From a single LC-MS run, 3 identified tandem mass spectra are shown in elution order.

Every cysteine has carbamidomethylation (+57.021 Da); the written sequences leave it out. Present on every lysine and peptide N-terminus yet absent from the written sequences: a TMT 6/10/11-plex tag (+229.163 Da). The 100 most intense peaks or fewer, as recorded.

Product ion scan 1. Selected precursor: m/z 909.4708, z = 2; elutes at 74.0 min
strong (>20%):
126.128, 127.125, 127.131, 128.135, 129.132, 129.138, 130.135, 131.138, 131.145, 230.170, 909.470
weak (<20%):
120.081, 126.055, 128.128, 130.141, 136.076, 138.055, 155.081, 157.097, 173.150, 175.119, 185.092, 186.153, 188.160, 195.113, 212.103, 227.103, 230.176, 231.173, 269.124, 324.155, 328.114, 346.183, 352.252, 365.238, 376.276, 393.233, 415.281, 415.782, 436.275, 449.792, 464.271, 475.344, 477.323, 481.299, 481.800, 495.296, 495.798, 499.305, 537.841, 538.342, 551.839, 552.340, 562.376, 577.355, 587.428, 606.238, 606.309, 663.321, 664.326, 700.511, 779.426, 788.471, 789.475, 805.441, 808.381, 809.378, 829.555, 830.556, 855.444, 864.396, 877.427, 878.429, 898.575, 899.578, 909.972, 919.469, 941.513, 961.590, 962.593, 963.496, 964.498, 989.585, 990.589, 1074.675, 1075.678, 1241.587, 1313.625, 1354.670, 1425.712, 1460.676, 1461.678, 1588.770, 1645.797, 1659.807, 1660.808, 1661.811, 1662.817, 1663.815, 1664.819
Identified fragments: 376.276: y(1) +K, 477.323: y(2) +T, 963.496: y(6), 1241.587: y(8) +YD, 1354.670: y(9) +L, 1425.712: y(10) +A, 393.233: b(1) +Y, 464.271: b(2) +A, 577.355: b(3) +L, 855.444: b(5) +YD, 365.238: a(1), 436.275: a(2), 909.470: p²⁺, 136.076: Y immonium, 230.170: intact tag, 126.128: reporter, 127.125: reporter, 127.131: reporter, 128.128: reporter, 128.135: reporter, 129.132: reporter, 129.138: reporter, 130.135: reporter, 130.141: reporter, 131.138: reporter, 131.145: reporter, 231.173: intact tag+i, 909.972: p²⁺+i, 964.498: y(6)+i
Best match: YALYDATYETK, carrying a sodium ion in place of a proton (+21.982 Da) at an undetermined site [0.90]
Precursor neutral mass: 1816.927 Da

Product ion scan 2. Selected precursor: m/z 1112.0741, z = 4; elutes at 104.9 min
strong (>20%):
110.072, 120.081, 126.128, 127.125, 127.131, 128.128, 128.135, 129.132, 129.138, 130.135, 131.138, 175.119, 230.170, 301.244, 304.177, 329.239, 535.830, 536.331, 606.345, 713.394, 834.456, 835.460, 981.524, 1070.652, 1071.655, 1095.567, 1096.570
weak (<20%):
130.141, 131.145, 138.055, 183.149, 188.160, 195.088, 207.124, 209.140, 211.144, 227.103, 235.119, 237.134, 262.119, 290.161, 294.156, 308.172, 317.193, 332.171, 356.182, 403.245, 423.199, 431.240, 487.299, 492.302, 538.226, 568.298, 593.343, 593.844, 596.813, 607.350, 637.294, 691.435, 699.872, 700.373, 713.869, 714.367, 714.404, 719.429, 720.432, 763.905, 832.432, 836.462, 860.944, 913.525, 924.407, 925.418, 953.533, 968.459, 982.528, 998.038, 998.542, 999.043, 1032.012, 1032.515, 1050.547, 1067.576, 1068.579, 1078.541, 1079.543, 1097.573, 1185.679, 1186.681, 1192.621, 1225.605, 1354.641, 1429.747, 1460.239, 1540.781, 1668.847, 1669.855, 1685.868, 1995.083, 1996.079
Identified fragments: 175.119: y(1) +R, 317.193: y(3) +AA, 487.299: y(5) +AV, 713.394: y(7) +PE, 1070.652: y(8) +K, 535.830: y(8)²⁺, 1185.679: y(9) +D, 593.343: y(9)²⁺, 1429.747: y(11) +ED, 1685.868: y(13) +QQ, 1995.083: y(16) +PLV, 998.038: y(16)²⁺, 329.239: b(1) +V, 492.302: b(2) +Y, 606.345: b(3) +N, 719.429: b(4) +L, 834.456: b(5) +D, 981.524: b(6) +F, 1095.567: b(7) +N, 1192.621: b(8) +P, 713.869: b(10)²⁺ +PH, 1032.012: b(16)²⁺, 1540.781: y(12)-NH3, 1668.847: y(13)-NH3, 1078.541: b(7)-NH3, 301.244: a(1), 691.435: a(4), 953.533: a(6), 1067.576: a(7), 183.149: internal PL-CO, 195.088: internal HG, 207.124: internal PH-CO, 209.140: internal HV-CO, 211.144: internal PL, 227.103: internal EP, 235.119: internal PH, 237.134: internal HV, 262.119: internal FN, 294.156: internal VHG, 308.172: internal HGI, 332.171: internal PPH, 423.199: internal HGID, 431.240: internal PPHV, 568.298: internal PPHVH, 110.072: H immonium, 120.081: F immonium, 230.170: intact tag, 126.128: reporter, 127.125: reporter, 127.131: reporter, 128.128: reporter, 128.135: reporter, 129.132: reporter, 129.138: reporter, 130.135: reporter, 130.141: reporter, 131.138: reporter, 131.145: reporter, 536.331: y(8)²⁺+i, 593.844: y(9)²⁺+i, 607.350: b(3)+i, 714.367: b(10)²⁺+i, 714.404: y(7)+i, 720.432: b(4)+i, 835.460: b(5)+i, 836.462: b(5)+2i, 982.528: b(6)+i, 998.542: y(16)²⁺+i, 999.043: y(16)²⁺+2i, 1032.515: b(16)²⁺+i, 1068.579: a(7)+i, 1071.655: y(8)+i, 1079.543: b(7)-NH3+i, 1096.570: b(7)+i, 1097.573: b(7)+2i, 1186.681: y(9)+i, 1669.855: y(13)-NH3+i, 1996.079: y(16)+i
Best match: VYNLDFNPPHVHGIDDVTGEPLVQQEDDKPEAVAAR as its M+2 isotope [0.99]
Modified residues: only the fixed ones; Share of listed intensity explained: 91%; Precursor neutral mass: 4444.267 Da (M+2 peak)

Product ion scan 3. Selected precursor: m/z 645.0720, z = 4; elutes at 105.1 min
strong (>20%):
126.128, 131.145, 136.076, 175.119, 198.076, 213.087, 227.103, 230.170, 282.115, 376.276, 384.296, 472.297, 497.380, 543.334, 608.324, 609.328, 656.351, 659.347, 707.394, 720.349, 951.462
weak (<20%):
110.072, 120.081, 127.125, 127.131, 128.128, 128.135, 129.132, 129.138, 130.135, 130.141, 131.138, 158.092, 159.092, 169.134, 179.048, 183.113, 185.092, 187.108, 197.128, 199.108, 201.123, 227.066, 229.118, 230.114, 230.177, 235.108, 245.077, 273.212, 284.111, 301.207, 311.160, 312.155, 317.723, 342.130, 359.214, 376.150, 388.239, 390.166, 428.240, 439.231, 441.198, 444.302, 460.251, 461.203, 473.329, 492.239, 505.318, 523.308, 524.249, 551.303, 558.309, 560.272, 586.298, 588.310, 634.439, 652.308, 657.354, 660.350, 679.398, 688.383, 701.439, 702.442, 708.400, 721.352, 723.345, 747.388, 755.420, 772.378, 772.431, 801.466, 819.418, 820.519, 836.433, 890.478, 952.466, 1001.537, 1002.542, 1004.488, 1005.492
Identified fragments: 175.119: y(1) +R, 524.249: y(4) +TTM(+15.99), 652.308: y(5) +Q, 723.345: y(6) +A, 301.207: b(1) +A, 388.239: b(2) +S, 551.303: b(3) +Y, 608.324: b(4) +G, 707.394: b(5) +V, 836.433: b(6) +E, 951.462: b(7) +D, 158.092: y(1)-NH3, 460.251: y(4)-CH4SO, 588.310: y(5)-CH4SO, 659.347: y(6)-CH4SO, 772.431: y(7)-CH4SO, 1001.537: y(9)-CH4SO, 273.212: a(1), 523.308: a(3), 679.398: a(5), 342.130: internal EDP, 390.166: internal PEY, 441.198: internal VEDP, 461.203: internal PEYA, 560.272: internal PEYAV, 136.076: Y immonium, 230.170: intact tag, 126.128: reporter, 127.125: reporter, 127.131: reporter, 128.128: reporter, 128.135: reporter, 129.132: reporter, 129.138: reporter, 130.135: reporter, 130.141: reporter, 131.138: reporter, 131.145: reporter, 609.328: b(4)+i, 660.350: y(6)-CH4SO+i, 708.400: b(5)+i, 952.466: b(7)+i, 1002.542: y(9)-CH4SO+i
Best match: ASYGVEDPEYAVTQLAQTTM(+15.99)R as its M+2 isotope [0.99]
Modified residues: oxidation on M20; Share of listed intensity explained: 51%; Precursor neutral mass: 2576.259 Da (M+2 peak)

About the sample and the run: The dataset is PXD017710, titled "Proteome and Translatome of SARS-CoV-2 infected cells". In terms of species, the sample is from Homo sapiens. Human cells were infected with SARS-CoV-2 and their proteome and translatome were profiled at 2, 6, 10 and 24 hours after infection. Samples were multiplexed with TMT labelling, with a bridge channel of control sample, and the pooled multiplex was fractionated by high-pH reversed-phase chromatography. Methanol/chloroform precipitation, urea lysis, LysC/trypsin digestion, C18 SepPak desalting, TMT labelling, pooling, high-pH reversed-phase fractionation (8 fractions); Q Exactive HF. Sample details: run type: fraction series; material: cells; fraction: 3. enzyme=trypsin. Fragmentation: HCD; instrument: Q Exactive HF.